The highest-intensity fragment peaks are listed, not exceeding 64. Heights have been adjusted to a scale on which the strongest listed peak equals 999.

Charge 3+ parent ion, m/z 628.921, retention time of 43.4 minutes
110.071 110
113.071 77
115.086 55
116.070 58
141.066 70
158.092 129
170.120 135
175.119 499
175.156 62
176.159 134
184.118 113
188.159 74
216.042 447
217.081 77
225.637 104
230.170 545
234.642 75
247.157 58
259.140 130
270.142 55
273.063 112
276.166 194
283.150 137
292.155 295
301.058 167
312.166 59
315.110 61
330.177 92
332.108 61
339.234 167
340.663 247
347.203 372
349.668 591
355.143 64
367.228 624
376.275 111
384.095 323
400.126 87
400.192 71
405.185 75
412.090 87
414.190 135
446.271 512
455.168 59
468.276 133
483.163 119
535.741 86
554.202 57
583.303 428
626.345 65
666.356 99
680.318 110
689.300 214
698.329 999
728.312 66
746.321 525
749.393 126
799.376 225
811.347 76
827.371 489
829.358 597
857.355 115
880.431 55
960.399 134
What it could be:
1) [TMT6plex]-HTDDEMT[Phospho]GY[Phospho]VATR | high
Modifications: a TMT 6/10/11-plex tag on the N-terminus, phosphorylation on T7 and phosphorylation on Y9 | Molecular formula: C69[13C]4H116N19[15N]O32P2S | Calculated mass: 1883.7365 Da | Explained intensity: 81% | Cleavages seen: 11 of 12 | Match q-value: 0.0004 | Source protein: Mitogen-activated protein kinase 14 (MAPK14, Q16539) | Position in protein: 174-186 | Observed mass: 1883.741 Da | Stretches of unproven order: M6-T7
Marked peaks:
imm. H: 110.071
y1-17: 158.092
y1: 175.119
b1(2+): 184.118
imm. Y(ph): 216.042
internal TD: 217.081
b2-18(2+): 225.637
tag ion: 230.170
b2(2+): 234.642
y2-17: 259.140
internal GY[Phospho]-28: 273.063
y2: 276.166
b3-18(2+): 283.150
b3(2+): 292.155
internal GY[Phospho]: 301.058
y3-17: 330.177
internal TDD: 332.108
a1: 339.234
b4-18(2+): 340.663
y3: 347.203
b4(2+): 349.668
b1: 367.228
internal GY[Phospho]V: 400.126
b5-18(2+): 405.185
b5(2+): 414.190
y4: 446.271
y7-18(2+): 455.168
b2: 468.276
b3: 583.303
b4-18: 680.318
y5: 689.300
b4: 698.329
y6-18: 728.312
y6: 746.321
a5: 799.376
b5: 827.371
y7-98: 829.358
y8-98: 960.399

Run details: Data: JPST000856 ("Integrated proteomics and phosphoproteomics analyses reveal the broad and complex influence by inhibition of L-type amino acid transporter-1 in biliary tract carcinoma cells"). The sample analysed here came from Homo sapiens. Experimental condition: strain: KKU-100; material: biliary tract cancer cells; extract: IMAC phosphopeptide enrichment. The peptides come from proteins digested with trypsin. Note that the instrument was Q Exactive.